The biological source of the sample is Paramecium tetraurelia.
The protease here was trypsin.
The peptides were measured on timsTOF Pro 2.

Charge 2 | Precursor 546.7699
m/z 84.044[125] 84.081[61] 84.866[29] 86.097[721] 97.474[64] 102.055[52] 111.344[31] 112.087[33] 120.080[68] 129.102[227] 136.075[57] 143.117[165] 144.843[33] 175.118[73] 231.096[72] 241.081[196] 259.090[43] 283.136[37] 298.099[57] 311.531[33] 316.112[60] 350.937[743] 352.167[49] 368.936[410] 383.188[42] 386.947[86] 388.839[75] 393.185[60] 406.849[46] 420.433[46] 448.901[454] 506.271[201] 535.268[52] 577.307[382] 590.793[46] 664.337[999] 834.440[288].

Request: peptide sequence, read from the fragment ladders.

Precursor m/z = 546.7699, charge = 2+, neutral mass = 1091.525 Da.

y series read C-terminus first; origin at water plus a proton (19.018):
y1 175.118: +156.100 = R
y? 393.185: +218.067 = possibly A + M(+15.99), or M + S (order not shown)
y? 506.271: +113.086 = L/I
y? 577.307: +71.036 = A
y? 664.337: +87.030 = S
y? 834.440: +170.103 = possibly A + V, or G + L/I (order not shown)
The last y ion falls 258.09 short of MH+, which corresponds to a mass that would fit E + E

With a proton (1.007) as the starting point, the b ladder from the N-terminus reads:
b2 259.090: +258.083 = a mass that would fit E + E
b3 316.112: +57.022 = G

Between the cleavages of b 316.112 and y 664.337, by the precursor mass: 113.09 = L/I

The steps fix [258.083]GLSAL[218.067]R, where a mass stands for residues that they leave open. Each L may be isoleucine.

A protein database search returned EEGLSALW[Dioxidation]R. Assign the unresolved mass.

- EE: calculated 258.085, observed 258.083
- W[Dioxidation]: calculated 218.069, observed 218.067
Peptide mass: 1091.525 Da (calculated).

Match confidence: fairly confident
Peaks accounted for: 664.337 = y5, 86.097 = Imm-L/I, 577.307 = y4, 834.440 = y7, 506.271 = y3, 241.081 = b2-H2O, 84.044 = Imm-E-H2O, 175.118 = y1, 231.096 = a2, 316.112 = b3, 393.185 = y2, 298.099 = b3-H2O, 102.055 = a1, 259.090 = b2, 112.087 = Imm-R-NH3